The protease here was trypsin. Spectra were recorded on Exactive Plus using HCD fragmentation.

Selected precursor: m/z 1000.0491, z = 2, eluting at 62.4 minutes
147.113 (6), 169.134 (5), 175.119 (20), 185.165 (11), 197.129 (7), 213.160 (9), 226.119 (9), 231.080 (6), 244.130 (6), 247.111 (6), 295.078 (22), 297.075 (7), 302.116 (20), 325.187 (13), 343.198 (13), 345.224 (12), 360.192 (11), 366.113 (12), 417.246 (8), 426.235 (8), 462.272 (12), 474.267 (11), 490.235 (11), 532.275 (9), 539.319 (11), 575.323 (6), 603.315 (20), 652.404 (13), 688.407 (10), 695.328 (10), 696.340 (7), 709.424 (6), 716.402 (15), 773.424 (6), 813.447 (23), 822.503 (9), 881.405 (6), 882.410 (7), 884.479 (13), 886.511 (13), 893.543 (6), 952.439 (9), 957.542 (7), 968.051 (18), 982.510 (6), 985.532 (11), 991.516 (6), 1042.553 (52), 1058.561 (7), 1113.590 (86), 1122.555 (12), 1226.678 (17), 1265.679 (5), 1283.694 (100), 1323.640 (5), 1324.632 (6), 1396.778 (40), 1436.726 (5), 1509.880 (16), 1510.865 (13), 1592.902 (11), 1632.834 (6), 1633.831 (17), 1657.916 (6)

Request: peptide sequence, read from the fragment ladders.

The precursor at m/z 1000.0491, charge 2+, has a neutral mass of 1998.084 Da.

The y-ion series, read from the C-terminus, with a start of 19.018 (water plus a proton):
y1 175.119: +156.101 = R
y3 345.224: +170.105 = possibly A + V, or G + L/I
y4 474.267: +129.043 = E
y? 813.447: +339.180 = a gap that this step does not resolve
y? 884.479: +71.032 = A
y? 985.532: +101.053 = T
y? 1042.553: +57.021 = G
y? 1113.590: +71.037 = A
y? 1226.678: +113.088 = L/I
y? 1509.880: +283.202 = a gap that this step does not resolve
MH+ - last y ion: 489.21 = a gap that this step does not resolve

Starting from a proton (1.007), the b series reads from the N-terminus:
b2 244.130: +243.123 = possibly D + K, or R + S
b3 343.198: +99.068 = V
b4 490.235: +147.037 = M(+15.99)
b5 603.315: +113.080 = L/I
b6 716.402: +113.087 = L/I
b7 773.424: +57.022 = G
b8 886.511: +113.087 = L/I
b9 957.542: +71.031 = A
b? 1283.694: +326.152 = a gap that this step does not resolve
b? 1396.778: +113.084 = L/I

Across the two ladders, b 1283.694 to the complement of y 813.447: 97.04 = P
Across the two ladders, b 1396.778 to the complement of y 474.267: 129.05 = E

What the steps support is [243.123]VM(ox)LLGLAGTAPLEE[170.105]R; they leave the rest open. L is written for L/I.

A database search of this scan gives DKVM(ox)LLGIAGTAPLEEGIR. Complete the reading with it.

DK accounts for the 243.123 gap (calc. 243.122).
GI accounts for the 170.105 gap (calc. 170.106).
The peptide's calculated mass is 1998.082 Da.

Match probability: 0.99
Peak assignments:
y1: 175.119
y3: 345.224
y4: 474.267
y7: 813.447
y8: 884.479
y9: 985.532
y10: 1042.553
y11: 1113.590
y12: 1226.678
y15: 1509.880
b2: 244.130
b3: 343.198
b4: 490.235
b5: 603.315
b6: 716.402
b7: 773.424
b8: 886.511
b9: 957.542
b13: 1283.694
b14: 1396.778
y16-CH4SO: 1592.902
b2-H2O: 226.119
b3-H2O: 325.187
b4-CH4SO: 426.235
b5-CH4SO: 539.319
b6-CH4SO: 652.404
b7-CH4SO: 709.424
b8-CH4SO: 822.503
b9-CH4SO: 893.543
b13-H2O: 1265.679
a5: 575.323
a6: 688.407
prec-CH4SO^2+: 968.051
int VM(ox): 247.111
Looks chimeric with: M(ox)M(ox)APVLEQLAADYDGNVK, 2+, precursor 998.97. Ions: y1 147.113, b2 295.078, b3 366.113, y4 417.246, y5 532.275, y8 881.405, y9 952.439